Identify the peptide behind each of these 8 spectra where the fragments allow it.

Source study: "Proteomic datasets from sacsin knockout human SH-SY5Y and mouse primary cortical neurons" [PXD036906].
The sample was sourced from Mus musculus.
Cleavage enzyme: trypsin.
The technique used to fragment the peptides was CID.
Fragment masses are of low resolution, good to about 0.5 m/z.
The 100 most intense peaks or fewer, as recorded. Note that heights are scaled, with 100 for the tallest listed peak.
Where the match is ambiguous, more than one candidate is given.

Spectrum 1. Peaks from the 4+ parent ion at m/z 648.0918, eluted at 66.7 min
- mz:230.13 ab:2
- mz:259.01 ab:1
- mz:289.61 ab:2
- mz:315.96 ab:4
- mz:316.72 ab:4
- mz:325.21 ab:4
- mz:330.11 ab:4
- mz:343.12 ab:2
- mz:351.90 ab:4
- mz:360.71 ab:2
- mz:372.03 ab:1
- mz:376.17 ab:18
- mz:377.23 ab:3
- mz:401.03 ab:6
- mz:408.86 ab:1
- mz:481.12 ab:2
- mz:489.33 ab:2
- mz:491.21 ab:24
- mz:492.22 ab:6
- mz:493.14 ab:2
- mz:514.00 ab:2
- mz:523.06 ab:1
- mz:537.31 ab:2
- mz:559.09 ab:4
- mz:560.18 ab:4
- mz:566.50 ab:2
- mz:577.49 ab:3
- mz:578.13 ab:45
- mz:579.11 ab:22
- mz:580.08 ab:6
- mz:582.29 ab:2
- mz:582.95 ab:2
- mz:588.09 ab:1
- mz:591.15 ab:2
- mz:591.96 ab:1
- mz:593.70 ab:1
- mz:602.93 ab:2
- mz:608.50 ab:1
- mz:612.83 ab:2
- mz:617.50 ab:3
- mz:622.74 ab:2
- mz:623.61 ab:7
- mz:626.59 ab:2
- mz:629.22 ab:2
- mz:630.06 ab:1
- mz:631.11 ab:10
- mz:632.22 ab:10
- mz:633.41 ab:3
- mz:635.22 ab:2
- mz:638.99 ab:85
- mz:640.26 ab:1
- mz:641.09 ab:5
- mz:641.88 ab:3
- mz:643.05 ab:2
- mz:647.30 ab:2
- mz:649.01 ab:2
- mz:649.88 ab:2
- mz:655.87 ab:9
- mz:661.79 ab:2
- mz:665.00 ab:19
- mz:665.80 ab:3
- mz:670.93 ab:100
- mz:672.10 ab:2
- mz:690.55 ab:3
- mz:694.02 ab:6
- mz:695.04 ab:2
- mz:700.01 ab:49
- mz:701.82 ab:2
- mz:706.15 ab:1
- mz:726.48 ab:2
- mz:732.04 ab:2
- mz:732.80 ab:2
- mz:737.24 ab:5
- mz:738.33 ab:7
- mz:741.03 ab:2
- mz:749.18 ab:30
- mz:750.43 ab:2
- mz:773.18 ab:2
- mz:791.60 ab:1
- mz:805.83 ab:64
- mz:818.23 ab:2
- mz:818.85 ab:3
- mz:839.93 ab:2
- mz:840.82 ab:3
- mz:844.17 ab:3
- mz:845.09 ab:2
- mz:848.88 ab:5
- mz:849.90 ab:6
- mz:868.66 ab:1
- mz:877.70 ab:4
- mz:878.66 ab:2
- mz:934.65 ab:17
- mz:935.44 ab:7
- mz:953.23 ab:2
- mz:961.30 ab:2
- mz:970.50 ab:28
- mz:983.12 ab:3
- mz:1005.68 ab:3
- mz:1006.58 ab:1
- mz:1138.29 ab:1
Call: (tmt)-ITAEEAISHEWISGNAASDK(tmt) via the M+2 peak
Assignment confidence: confident
Annotation: y1 = 376.17, y1 iso1 = 377.23, y2 = 491.21, y2 iso1 = 492.22, y3 = 578.13, y3 iso1 = 579.11, y4-H2O or y10-NH3++ = 631.11, y4-NH3 = 632.22, y4-NH3 iso1 = 633.41, y10++ = 638.99, b10++ = 655.87, b11++ or y19+++ = 749.18, b12++ = 805.83, b13++ = 848.88, b15++ = 934.65, b17++ = 1005.68

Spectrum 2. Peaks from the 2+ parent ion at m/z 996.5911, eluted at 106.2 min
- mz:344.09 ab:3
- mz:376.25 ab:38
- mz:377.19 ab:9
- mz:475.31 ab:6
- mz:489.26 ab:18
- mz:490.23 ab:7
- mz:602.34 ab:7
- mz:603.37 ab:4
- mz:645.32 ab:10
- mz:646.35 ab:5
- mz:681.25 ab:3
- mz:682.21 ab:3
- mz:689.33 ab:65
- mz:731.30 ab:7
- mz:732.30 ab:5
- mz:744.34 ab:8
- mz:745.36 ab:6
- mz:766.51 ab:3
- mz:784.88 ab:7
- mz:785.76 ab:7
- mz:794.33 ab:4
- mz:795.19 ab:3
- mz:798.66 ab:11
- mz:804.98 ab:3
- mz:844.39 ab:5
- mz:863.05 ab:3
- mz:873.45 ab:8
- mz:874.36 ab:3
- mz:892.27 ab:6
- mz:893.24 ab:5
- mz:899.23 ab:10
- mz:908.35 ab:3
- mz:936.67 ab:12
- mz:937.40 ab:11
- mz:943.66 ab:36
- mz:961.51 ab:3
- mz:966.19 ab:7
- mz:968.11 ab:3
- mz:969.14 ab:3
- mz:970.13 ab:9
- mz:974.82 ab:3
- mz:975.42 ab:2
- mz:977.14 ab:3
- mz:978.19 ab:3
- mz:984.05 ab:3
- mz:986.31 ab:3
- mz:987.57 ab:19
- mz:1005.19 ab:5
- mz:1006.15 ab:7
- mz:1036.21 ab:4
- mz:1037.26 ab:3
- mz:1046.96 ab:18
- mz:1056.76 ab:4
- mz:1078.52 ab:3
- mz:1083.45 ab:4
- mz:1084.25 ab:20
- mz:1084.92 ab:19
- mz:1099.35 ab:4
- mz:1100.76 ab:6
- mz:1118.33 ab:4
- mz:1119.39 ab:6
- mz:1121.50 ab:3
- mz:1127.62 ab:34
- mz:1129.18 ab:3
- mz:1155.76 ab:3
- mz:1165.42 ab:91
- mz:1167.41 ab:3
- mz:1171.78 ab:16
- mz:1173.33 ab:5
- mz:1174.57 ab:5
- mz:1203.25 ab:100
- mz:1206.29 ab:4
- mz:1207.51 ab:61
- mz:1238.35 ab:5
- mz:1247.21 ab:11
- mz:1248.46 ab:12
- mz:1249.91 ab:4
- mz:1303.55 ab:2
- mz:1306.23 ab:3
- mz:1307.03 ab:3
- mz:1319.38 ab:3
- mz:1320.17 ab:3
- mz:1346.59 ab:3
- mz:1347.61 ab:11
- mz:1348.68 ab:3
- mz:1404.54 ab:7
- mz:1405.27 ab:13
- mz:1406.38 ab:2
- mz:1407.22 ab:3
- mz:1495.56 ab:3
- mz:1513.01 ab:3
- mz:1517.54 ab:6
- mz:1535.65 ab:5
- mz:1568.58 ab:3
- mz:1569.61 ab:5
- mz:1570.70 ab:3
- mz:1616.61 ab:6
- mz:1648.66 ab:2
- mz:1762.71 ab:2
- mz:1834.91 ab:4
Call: (tmt)-NIC(cam)Q(deam)FLLEVGIVK(tmt)
Assignment confidence: unlikely
Alternatives: (tmt)-NIC(cam)QFLLEVGIVK(tmt) via the M+1 peak, unlikely
Annotation (first sequence): b1 = 344.09, y1 = 376.25, y1 iso1 = 377.19, y2 = 475.31, y4 = 645.32, y4 iso1 = 646.35, y5 = 744.34, y6 = 873.45, y6 iso1 = 874.36, precursor-H2O++ = 987.57, b7 = 1119.39, b8 = 1248.46, b9 = 1347.61, b9 iso1 = 1348.68, b10 = 1404.54, y11 = 1535.65

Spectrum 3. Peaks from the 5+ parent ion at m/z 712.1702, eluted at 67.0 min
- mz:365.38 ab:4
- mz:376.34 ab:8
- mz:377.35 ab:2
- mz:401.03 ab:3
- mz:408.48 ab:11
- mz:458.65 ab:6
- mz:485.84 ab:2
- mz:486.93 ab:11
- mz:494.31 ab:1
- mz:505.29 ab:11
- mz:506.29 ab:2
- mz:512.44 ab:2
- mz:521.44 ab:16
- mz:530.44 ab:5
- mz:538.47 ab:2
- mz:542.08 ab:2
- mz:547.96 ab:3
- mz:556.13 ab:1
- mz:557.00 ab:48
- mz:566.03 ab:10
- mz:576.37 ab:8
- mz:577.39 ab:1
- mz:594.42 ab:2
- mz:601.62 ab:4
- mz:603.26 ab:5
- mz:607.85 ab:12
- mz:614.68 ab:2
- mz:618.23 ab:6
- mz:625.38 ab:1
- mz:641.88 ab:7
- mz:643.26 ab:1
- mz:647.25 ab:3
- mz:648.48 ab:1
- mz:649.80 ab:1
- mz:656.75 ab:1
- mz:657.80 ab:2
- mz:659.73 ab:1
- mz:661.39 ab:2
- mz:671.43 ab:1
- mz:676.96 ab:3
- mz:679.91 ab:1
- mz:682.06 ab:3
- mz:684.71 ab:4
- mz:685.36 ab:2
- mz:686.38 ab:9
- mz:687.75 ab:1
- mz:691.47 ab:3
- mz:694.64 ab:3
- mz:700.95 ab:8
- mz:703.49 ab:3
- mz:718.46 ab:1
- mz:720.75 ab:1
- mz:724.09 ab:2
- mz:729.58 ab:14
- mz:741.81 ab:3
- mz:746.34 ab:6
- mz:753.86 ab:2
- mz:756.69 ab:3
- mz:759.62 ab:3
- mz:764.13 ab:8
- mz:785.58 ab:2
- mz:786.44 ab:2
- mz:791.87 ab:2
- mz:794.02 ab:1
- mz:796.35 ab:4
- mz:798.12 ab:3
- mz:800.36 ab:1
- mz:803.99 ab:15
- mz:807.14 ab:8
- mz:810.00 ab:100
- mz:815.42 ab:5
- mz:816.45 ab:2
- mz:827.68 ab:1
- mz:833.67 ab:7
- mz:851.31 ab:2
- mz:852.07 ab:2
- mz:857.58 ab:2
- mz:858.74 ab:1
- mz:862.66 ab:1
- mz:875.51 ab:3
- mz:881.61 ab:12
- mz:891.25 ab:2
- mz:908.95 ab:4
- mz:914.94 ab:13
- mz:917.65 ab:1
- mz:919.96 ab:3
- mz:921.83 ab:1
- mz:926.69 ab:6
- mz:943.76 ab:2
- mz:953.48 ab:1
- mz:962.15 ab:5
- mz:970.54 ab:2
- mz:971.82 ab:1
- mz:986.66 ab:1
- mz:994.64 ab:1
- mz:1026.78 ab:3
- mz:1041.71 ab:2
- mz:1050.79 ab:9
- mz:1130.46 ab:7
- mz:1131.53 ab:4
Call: (tmt)-EELQAN(deam)GSAPAADK(tmt)EEPASGSAATPAAAEK(tmt)
Assignment confidence: likely
Annotation: y1 = 376.34, y1 iso1 = 377.35, y6++ = 408.48, b7++ = 486.93, y2 = 505.29, y2 iso1 = 506.29, b9-H2O++ = 557.00, b9++ = 566.03, y3 = 576.37, y3 iso1 = 577.39, y4 = 647.25, y14++ or b4 = 729.58, y21-H2O+++ = 803.99, y21+++ = 810.00, y6 = 815.42, y6 iso1 = 816.45, y24+++ = 881.61, b16++ = 1050.79

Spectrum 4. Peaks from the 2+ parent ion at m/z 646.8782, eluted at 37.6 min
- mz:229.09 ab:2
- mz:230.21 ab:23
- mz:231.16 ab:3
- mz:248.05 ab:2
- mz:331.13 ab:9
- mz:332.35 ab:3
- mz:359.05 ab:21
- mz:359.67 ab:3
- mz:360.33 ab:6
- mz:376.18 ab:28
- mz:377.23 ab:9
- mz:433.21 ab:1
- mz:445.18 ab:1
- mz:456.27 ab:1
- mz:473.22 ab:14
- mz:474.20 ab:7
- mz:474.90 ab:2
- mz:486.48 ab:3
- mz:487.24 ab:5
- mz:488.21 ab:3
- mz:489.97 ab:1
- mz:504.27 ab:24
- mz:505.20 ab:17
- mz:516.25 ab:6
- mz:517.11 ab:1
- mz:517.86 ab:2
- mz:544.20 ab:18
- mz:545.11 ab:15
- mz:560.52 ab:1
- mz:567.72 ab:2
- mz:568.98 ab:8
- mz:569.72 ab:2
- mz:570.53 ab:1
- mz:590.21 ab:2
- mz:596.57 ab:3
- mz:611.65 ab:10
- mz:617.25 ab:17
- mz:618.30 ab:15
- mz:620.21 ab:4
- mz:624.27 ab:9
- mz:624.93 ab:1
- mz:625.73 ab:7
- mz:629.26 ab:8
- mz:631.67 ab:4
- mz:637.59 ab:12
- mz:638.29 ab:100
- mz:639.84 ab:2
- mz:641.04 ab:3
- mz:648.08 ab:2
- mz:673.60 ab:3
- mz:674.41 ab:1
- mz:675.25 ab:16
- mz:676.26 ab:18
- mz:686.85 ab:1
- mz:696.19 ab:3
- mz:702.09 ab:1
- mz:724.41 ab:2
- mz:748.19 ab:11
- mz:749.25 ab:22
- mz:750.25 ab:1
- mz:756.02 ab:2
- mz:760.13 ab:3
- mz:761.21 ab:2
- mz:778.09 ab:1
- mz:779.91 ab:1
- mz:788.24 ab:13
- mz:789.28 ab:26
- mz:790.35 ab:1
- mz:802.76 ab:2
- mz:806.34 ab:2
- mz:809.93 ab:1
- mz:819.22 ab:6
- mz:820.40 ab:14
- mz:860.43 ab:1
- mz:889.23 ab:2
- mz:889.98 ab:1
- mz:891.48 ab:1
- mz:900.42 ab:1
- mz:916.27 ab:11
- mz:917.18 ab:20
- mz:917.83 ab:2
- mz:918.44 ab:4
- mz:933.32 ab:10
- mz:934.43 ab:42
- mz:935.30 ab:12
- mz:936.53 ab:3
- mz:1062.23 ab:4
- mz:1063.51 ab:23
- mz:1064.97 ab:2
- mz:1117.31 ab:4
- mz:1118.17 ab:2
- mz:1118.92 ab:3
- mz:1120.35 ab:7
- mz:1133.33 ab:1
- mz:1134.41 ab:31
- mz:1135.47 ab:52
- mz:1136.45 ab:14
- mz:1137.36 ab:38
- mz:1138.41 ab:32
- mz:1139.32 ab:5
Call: (tmt)-ENAMLQK(tmt) via the M+1 peak
Assignment confidence: confident
Annotation: a1 = 331.13, b1 = 359.05, y1 = 376.18, y1 iso1 = 377.23, b2 = 473.22, y2-NH3 = 487.24, y2 = 504.27, a3 = 516.25, b3 = 544.20, y3 = 617.25, precursor-H2O++ = 637.59, precursor-NH3++ = 638.29, b4 = 675.25, b5 = 788.24, b6 = 916.27, y6 = 933.32

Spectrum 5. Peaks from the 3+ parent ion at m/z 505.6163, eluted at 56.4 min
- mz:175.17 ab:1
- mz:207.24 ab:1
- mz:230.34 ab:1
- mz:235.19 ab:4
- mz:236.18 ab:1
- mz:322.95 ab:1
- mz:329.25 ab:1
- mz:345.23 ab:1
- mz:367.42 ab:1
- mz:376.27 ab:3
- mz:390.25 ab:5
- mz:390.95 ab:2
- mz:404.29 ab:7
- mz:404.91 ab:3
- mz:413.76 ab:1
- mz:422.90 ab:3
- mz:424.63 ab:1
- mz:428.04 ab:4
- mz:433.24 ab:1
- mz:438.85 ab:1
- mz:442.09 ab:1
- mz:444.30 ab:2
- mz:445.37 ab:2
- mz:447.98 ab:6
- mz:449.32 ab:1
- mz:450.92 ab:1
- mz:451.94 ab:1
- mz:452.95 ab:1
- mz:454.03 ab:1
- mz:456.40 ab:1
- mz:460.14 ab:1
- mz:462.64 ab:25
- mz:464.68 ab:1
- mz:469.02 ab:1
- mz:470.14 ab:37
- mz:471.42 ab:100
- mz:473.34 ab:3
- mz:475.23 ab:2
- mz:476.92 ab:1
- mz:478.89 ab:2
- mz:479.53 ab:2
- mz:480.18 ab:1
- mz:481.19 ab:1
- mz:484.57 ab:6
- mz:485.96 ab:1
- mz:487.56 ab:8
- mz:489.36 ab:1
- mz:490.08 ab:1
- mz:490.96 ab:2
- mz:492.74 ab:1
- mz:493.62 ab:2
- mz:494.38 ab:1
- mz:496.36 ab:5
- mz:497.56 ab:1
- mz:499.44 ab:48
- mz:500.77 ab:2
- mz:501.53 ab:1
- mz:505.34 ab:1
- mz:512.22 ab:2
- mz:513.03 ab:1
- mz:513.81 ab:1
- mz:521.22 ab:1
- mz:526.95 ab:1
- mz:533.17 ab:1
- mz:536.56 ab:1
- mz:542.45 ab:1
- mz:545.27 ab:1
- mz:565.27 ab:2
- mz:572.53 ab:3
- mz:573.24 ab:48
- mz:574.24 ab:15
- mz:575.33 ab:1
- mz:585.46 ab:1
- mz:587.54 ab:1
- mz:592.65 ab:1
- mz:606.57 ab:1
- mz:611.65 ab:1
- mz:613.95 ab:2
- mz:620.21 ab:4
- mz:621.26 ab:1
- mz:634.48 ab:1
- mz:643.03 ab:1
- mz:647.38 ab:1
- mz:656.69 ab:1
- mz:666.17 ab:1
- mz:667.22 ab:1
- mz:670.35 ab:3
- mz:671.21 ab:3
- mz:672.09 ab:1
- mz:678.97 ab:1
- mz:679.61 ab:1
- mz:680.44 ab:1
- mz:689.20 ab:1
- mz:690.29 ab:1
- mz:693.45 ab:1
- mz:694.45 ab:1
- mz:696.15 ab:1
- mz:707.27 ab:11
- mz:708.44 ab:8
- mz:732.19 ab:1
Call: (tmt)-TIEPHSFQGLR via the M+1 peak
Assignment confidence: confident
Annotation: b5++ = 404.29, y7++ = 422.90, y8-NH3++ or y8-H2O++ = 462.64, y8++ = 471.42, y4 = 473.34, precursor-H2O+++ = 499.44, b3 = 573.24, b3 iso1 = 574.24, y5 = 620.21, y5 iso1 = 621.26, b4 = 670.35, y6 = 707.27

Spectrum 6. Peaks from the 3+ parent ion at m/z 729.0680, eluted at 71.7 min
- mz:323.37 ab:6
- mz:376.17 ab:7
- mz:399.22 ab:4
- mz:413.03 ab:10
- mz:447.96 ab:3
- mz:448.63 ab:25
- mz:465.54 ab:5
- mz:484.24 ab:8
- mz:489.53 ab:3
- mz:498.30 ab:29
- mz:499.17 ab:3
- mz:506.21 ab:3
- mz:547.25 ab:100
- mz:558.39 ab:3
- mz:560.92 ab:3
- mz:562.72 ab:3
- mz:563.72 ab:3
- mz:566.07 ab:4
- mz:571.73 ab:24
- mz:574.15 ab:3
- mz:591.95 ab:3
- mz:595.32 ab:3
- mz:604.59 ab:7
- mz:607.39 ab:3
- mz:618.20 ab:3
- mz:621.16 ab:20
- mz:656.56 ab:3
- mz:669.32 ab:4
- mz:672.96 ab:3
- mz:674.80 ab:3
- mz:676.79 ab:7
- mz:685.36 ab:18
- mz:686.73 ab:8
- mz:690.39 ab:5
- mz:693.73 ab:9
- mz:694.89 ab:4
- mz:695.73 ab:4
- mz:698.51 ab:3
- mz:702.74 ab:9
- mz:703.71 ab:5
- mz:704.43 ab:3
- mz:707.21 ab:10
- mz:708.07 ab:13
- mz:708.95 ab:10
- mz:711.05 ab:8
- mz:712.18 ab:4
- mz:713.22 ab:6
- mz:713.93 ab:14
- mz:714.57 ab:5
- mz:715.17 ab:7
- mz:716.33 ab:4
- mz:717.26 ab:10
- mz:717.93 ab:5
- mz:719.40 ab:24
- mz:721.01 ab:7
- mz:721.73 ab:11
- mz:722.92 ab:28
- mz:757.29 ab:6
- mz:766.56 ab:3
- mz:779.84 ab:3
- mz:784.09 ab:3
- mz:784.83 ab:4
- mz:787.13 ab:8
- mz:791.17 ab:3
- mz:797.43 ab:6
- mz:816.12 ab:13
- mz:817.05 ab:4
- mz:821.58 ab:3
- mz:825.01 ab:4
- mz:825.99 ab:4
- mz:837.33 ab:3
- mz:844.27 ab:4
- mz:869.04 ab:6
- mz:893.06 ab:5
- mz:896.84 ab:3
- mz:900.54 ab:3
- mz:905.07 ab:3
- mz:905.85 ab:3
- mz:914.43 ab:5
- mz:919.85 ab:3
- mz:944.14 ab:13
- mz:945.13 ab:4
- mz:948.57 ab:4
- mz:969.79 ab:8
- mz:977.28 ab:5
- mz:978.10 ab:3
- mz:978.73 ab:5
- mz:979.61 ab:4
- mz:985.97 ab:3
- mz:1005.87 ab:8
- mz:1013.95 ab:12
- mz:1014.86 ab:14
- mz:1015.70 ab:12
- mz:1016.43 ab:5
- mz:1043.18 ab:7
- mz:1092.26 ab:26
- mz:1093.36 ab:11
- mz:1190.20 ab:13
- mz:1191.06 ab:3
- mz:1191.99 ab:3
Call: (tmt)-W(diox)STLVEDYGVELRK(tmt)
Assignment confidence: probable
Annotation: y1 = 376.17, b1 = 447.96, y7++ = 547.25, precursor-H2O+++ = 722.92, b6 = 977.28, b6 iso1 = 978.10, b7 = 1092.26

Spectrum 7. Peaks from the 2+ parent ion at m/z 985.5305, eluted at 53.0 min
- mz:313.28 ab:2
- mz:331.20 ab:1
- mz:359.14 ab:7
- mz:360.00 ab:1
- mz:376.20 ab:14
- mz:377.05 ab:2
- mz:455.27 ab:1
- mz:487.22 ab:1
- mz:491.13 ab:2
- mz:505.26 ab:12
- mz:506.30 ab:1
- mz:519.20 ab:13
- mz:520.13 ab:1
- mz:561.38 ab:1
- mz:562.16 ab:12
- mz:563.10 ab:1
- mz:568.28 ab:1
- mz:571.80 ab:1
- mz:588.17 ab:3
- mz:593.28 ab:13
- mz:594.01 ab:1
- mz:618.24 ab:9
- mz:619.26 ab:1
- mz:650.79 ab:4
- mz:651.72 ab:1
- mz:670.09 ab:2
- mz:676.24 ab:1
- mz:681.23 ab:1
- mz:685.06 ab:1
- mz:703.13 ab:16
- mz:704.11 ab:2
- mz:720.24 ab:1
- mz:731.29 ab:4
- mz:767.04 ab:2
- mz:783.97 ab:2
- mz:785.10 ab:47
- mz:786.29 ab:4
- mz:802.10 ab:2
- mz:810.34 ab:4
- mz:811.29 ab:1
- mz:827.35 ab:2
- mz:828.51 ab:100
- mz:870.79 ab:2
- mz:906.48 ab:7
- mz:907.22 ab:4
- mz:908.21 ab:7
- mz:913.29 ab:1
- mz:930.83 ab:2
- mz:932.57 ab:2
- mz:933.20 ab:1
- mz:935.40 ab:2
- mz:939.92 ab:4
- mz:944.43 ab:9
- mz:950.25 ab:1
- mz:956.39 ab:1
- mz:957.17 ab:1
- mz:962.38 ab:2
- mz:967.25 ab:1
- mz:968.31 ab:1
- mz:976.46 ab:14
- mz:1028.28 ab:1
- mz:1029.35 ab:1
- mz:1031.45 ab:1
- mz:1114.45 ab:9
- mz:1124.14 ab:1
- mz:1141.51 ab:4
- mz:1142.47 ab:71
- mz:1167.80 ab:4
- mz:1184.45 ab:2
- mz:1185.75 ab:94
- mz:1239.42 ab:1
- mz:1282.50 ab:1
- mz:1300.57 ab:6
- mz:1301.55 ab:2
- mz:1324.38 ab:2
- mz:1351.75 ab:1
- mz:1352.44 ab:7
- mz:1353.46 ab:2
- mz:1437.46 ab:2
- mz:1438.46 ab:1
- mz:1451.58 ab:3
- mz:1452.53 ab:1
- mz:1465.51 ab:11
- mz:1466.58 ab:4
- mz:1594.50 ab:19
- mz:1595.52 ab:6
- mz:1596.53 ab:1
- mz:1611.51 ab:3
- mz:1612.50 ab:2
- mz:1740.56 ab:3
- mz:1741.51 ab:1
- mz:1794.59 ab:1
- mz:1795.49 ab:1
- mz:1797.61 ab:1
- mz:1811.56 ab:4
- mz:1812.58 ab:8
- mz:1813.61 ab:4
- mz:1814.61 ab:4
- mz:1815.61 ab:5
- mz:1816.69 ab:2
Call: (tmt)-EC(cam)C(triox)DK(tmt)PLLEK(tmt)
Assignment confidence: probable
Annotation: y1 = 376.20, y1 iso1 = 377.05, y2 = 505.26, y2 iso1 = 506.30, b2 = 519.20, b2 iso1 = 520.13, y6++ = 593.28, y3 = 618.24, y3 iso1 = 619.26, y7++ = 650.79, b3 = 670.09, y4 = 731.29, b4-H2O = 767.04, b4 = 785.10, b4 iso1 = 786.29, y5-H2O = 810.34, y5-H2O iso1 = 811.29, y5 = 828.51, precursor-H2O++ = 976.46, a5 = 1114.45, b5 = 1142.47, y6-H2O = 1167.80, y6 = 1185.75, b8 = 1465.51, b8 iso1 = 1466.58

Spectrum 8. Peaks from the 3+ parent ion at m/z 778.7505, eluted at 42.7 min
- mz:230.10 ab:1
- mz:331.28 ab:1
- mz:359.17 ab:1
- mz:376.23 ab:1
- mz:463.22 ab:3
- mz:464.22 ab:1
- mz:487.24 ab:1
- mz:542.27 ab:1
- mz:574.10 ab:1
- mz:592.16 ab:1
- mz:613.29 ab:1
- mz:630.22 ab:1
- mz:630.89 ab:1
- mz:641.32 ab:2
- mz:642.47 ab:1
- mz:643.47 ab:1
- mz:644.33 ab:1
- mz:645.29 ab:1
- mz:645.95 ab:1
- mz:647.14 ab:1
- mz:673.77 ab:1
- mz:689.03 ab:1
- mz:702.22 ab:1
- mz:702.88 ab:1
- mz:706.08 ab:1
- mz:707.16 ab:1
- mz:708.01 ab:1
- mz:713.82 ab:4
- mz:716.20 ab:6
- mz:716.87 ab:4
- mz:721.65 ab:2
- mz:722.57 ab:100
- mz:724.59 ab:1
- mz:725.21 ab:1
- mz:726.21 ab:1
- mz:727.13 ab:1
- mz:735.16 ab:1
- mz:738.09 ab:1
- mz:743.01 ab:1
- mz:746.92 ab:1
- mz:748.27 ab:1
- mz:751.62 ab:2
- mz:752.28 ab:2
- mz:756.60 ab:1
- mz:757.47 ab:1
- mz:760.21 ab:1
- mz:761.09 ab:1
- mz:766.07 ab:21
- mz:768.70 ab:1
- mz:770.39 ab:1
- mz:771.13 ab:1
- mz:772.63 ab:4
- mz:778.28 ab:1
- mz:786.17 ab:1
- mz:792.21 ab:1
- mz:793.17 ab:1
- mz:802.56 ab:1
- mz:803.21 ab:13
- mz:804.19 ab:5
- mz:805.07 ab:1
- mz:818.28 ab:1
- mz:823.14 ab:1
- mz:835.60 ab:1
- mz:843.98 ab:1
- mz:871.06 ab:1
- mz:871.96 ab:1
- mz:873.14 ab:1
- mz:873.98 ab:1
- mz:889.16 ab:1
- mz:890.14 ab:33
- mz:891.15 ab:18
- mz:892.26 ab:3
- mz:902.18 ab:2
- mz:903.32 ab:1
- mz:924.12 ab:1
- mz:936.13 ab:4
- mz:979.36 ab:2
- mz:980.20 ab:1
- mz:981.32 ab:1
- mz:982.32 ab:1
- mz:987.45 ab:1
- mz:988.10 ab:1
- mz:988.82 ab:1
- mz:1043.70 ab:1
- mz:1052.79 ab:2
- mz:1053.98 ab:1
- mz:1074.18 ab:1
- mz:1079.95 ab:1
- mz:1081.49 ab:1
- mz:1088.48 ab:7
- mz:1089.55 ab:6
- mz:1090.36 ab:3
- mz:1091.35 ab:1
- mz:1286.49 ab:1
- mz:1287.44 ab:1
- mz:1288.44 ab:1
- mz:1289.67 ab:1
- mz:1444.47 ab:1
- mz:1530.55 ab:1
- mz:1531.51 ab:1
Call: (tmt)-EQC(cam)QDPSK(tmt)VPNESK(tmt) via the M+1 peak
Assignment confidence: probable
Annotation: y2 = 463.22, y2 iso1 = 464.22, b8++ = 716.20, y9++ = 722.57, b9++ = 766.07, y5 = 803.21, y5 iso1 = 804.19, b5 = 890.14, b5 iso1 = 891.15, b12++ = 936.13